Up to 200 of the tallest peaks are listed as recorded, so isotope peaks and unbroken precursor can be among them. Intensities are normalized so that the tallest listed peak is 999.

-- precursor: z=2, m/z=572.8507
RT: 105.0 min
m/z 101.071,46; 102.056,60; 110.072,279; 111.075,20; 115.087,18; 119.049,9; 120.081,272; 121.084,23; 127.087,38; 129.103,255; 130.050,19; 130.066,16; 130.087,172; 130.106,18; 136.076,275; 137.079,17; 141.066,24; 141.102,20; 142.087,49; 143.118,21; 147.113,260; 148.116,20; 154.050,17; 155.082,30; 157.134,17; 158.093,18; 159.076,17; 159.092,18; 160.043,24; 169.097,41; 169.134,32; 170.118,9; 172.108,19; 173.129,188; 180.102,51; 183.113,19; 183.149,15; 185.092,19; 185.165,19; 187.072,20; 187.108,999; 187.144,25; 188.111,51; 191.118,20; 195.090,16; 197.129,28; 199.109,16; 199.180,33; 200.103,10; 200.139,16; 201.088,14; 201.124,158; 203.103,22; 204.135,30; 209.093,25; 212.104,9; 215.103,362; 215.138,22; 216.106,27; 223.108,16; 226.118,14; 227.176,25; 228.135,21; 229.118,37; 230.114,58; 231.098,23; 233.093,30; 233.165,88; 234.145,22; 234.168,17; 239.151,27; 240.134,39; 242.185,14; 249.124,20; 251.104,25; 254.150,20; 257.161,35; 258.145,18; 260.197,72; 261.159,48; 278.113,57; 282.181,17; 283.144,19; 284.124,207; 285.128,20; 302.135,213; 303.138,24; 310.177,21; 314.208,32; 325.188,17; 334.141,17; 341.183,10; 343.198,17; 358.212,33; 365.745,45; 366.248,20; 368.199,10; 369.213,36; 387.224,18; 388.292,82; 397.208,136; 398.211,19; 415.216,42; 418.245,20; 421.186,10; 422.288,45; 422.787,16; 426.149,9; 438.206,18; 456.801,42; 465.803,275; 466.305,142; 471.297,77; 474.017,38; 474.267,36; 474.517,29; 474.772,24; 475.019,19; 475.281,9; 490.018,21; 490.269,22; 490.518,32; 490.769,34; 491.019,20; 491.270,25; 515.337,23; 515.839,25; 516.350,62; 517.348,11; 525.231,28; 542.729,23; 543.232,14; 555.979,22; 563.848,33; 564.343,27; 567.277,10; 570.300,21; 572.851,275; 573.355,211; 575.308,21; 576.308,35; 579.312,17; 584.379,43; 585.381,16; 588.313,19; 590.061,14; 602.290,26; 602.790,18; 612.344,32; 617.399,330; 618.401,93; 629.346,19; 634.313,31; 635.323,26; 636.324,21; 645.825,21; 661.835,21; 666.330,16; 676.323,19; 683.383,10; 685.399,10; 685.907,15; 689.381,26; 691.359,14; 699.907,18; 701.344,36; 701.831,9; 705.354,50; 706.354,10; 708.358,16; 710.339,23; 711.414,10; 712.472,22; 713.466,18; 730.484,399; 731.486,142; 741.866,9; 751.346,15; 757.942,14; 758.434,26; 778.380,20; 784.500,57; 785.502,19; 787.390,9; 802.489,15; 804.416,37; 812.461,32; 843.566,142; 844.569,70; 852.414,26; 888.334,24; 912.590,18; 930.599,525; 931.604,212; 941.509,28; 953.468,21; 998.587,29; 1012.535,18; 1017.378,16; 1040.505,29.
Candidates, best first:
1. DVSLLTQKLK (prob. 0.99)
Modifications: none
Calculated monoisotopic mass: 1143.6863 Da
Precursor mass error: +0.5 ppm
Matched intensity: 63%
Bonds covered: 9 of 9
Source protein: Carboxymethylenebutenolidase homolog (CMBL, Q96DG6)
Taxon: Homo sapiens
Neutral mass: 1143.687 Da
Residues whose order the peaks leave open: none
Fragment annotation:
- y_1, 147.113
- y_2, 260.197
- y_3, 388.292
- y_4, 516.350
- y_5, 617.399
- y_6, 730.484
- y_6²⁺, 365.745
- y_7, 843.566
- y_7²⁺, 422.288
- y_8, 930.599
- y_8²⁺, 465.803
- y_9²⁺, 515.337
- b_2, 215.103
- b_3, 302.135
- b_4, 415.216
- b_6, 629.346
- b_9, 998.587
- y_1-H2O, 129.103
- y_1-NH3, 130.087
- y_2-H2O, 242.185
- y_6-H2O, 712.472
- y_8-H2O, 912.590
- y_8-H2O²⁺, 456.801
- b_3-H2O, 284.124
- b_4-H2O, 397.208
- a_2, 187.108
- a_4, 387.224
- precursor-H2O²⁺, 563.848
- precursor²⁺, 572.851
- int(SL-CO), 173.129
- int(SL-H2O), 183.113
- int(LT-CO), 187.144
- int(LT-H2O), 197.129
- int(LL-CO), 199.180
- int(SL), 201.124
- int(TQ-H2O), 212.104
- int(LT), 215.138
- int(LL), 227.176
- int(TQ), 230.114
- int(QK), 257.161
- int(SLL), 314.208
- int(LTQ-H2O), 325.188
- int(LTQ), 343.198
- int(TQK), 358.212
- imm Q, 101.071
- y_1+i, 148.116
- a_2+i, 188.111
- b_2+i, 216.106
- b_3-H2O+i, 285.128
- b_3+i, 303.138
- y_6²⁺+i, 366.248
- b_4-H2O+i, 398.211
- y_7²⁺+i, 422.787
- y_8²⁺+i, 466.305
- y_9²⁺+i, 515.839
- precursor²⁺+i, 573.355
- y_5+i, 618.401
- y_6+i, 731.486
- y_7+i, 844.569
- y_8+i, 931.604

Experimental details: Source organism: Homo sapiens. Sample details: method: Q Exactive, LC-MS/MS. Proteins were cut into peptides with trypsin. The experiment used HCD for fragmentation.